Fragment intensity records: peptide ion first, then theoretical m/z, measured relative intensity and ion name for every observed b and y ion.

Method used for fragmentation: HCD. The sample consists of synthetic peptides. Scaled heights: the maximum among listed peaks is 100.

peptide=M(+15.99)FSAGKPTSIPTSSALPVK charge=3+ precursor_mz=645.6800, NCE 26
147.1128 4 y1
295.1111 21 b2
343.2340 14 y3
382.1431 6 b3
450.2635 100 y9++
456.3181 2 y4
462.2182 9 b9++
518.7603 6 b10++
567.2866 1 b11++
614.3872 6 y6
638.2966 2 b6
649.3718 1 y13++
701.4192 20 y7
741.9299 5 y15++
777.4485 10 y16++
802.4669 13 y8
820.9645 31 y17++
836.3971 1 b8
894.4987 6 y18++
899.5197 98 y9
923.4291 19 b9
1036.5132 31 b10
1297.7362 6 y13

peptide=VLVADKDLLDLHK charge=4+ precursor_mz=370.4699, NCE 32
147.1128 56 y1
199.1315 19 y3++
213.1598 53 b2
284.1717 100 y2
312.2282 4 b3
397.2558 66 y3
427.2425 4 y7++
491.2900 22 y8++
512.2827 66 y4
548.8035 16 y9++
584.3220 33 y10++
625.3668 51 y5
633.8563 6 y11++
738.4509 40 y6
741.4141 4 b7
853.4778 72 y7
981.5728 7 y8
1096.5997 5 y9

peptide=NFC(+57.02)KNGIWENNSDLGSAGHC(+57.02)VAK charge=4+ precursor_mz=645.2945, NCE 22
147.1128 3 y1
262.1186 18 b2
361.1580 5 b6++
417.7000 16 b7++
422.1493 4 b3
443.7136 4 y9++
500.2556 6 y10++
510.7396 16 b8++
520.2354 4 y15+++
550.2442 1 b4
557.7691 5 y11++
575.2609 16 b9++
582.2618 66 y16+++
601.2852 17 y12++
632.2824 6 b10++
658.3066 21 y13++
664.2872 1 b5
671.3293 5 y6
689.3038 4 b11++
715.3281 60 y14++
719.6763 10 y20+++
721.3086 23 b6
732.8199 2 b12++
742.3665 4 y7
773.0198 76 y21+++
779.8494 60 y15++
790.3334 3 b13++
822.0426 7 y22+++
829.3985 3 y8
834.3927 38 b7
872.8890 100 y16++
886.4200 6 y9
1020.4720 5 b8

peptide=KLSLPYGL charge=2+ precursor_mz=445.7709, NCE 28
132.1019 52 y1
189.1234 100 y2
242.1863 5 b2
270.1812 7 b5++
329.2183 5 b3
351.7129 1 b6++
352.1867 12 y3
380.2236 7 b7++
442.3024 44 b4
449.2395 48 y4
539.3552 28 b5
562.3235 5 y5
702.4185 54 b6
759.4399 54 b7

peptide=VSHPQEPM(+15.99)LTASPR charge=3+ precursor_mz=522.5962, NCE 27
175.1190 2 y1
187.1077 1 b2
266.1479 8 y5++
272.1717 4 y2
322.6899 3 y6++
324.1666 17 b3
339.6639 4 b6++
359.2037 23 y3
388.1903 52 b7++
430.2408 65 y4
444.7340 56 y8++
461.7080 60 b8++
518.2501 12 b9++
531.2885 100 y5
549.2780 8 b5
568.7739 16 b10++
604.2924 2 b11++
621.8110 6 y11++
644.3726 63 y6
678.3206 44 b6
733.8564 2 y13++
775.3734 3 b7
791.4080 5 y7
888.4608 2 y8
922.4088 30 b8
1017.5034 1 y9
1035.4928 6 b9

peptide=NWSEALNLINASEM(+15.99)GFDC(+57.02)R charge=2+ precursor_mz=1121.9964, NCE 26
175.1190 7 y1
301.1295 29 b2
335.1496 29 y2
388.1616 4 b3
450.1765 22 y3
517.2042 7 b4
588.2413 22 b5
597.2449 4 y4
654.2664 20 y5
701.3253 20 b6
801.3018 20 y6
815.3682 13 b7
928.4523 49 b8
930.3444 18 y7
971.9353 11 y17++
1017.3765 53 y8
1041.5364 22 b9
1088.4136 33 y9
1155.5793 4 b10
1202.4565 100 y10
1226.6165 16 b11
1315.5405 51 y11
1428.6246 18 y12
1542.6675 29 y13
1655.7516 7 y14

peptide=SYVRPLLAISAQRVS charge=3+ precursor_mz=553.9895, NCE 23
106.0499 7 y1
205.1183 2 y2
245.1426 1 y4++
251.1026 6 b2
280.6612 3 y5++
324.1772 19 y6++
358.7081 1 b6++
361.2194 7 y3
380.7192 21 y7++
415.2502 13 b7++
416.2378 5 y8++
450.7687 60 b8++
489.2780 31 y4
506.2722 2 b4
507.3108 26 b9++
550.8268 20 b10++
560.3151 37 y5
577.8482 4 y11++
647.3471 100 y6
655.8988 2 y12++
705.4330 14 y13++
716.4090 7 b6
728.4252 7 b13++
760.4312 15 y7
777.9594 10 b14++
829.4930 17 b7
900.5302 68 b8
1013.6143 11 b9
1100.6462 1 b10